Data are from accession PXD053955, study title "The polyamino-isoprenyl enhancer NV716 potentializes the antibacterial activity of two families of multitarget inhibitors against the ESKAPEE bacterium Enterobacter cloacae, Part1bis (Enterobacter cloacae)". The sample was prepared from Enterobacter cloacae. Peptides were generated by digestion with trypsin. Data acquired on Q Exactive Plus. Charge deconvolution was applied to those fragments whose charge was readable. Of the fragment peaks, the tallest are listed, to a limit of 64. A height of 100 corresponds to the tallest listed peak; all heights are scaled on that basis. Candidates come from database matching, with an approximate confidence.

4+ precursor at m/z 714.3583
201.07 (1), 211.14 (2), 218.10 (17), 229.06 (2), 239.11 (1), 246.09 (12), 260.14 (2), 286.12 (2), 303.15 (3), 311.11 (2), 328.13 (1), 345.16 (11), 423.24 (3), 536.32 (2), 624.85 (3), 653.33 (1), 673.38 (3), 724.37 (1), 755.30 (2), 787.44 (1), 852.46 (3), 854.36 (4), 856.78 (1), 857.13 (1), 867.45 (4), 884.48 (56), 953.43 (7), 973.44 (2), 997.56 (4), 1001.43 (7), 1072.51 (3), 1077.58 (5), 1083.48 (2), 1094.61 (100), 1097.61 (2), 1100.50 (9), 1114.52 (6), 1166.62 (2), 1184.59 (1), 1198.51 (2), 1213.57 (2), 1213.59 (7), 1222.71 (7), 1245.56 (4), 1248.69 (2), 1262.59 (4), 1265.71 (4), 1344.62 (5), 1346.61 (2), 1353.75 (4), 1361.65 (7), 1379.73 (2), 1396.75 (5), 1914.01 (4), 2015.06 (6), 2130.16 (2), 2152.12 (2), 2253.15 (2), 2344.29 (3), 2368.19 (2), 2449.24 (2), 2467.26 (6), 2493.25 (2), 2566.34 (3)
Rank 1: unknown
Neutral mass: 2853.404 Da